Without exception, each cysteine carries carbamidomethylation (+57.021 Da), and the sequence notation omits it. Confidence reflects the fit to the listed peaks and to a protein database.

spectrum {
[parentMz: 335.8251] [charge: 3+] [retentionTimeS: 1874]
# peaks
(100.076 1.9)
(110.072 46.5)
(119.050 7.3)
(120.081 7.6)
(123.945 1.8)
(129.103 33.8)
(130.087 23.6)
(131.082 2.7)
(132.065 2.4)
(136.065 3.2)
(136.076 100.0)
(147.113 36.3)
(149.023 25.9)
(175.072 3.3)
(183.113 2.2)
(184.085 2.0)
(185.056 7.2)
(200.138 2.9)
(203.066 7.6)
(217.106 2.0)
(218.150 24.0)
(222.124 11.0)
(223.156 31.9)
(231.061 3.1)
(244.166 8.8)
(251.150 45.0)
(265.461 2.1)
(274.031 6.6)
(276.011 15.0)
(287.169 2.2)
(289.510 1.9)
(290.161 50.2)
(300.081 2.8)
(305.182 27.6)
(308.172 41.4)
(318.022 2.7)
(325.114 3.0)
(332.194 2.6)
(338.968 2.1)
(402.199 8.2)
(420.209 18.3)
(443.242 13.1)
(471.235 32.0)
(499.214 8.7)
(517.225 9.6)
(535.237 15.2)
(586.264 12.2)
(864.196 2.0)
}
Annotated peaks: y1 = 147.113, y2 = 218.150, y3 = 305.182, y4 = 420.209, y5 = 535.237, b2 = 251.150, b3 = 308.172, b4 = 471.235, b5 = 586.264, y1-H2O = 129.103, y1-NH3 = 130.087, y2-H2O = 200.138, y3-H2O = 287.169, y4-H2O = 402.199, y5-H2O = 517.225, b3-H2O = 290.161, a2 = 223.156, a4 = 443.242, int DS-CO = 175.072, int DS-H2O = 185.056, int DS = 203.066, int DD = 231.061, imm(H) = 110.072, imm(Y) = 136.076
First choice: HIGYDDSAK 99%
Calculated mass: 1004.4563 Da
Protein: S-adenosylmethionine synthase isoform type-1 (MAT1A, Q00266)
Residues: 89-97
Protein's organism: Homo sapiens
Neutral mass: 1004.453 Da
Order taken from the database: H1-I2

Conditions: Sample from Homo sapiens. Experimental condition: method: Q Exactive, LC-MS/MS. Digestion of the proteins employed trypsin. The peptide ions were fragmented by HCD.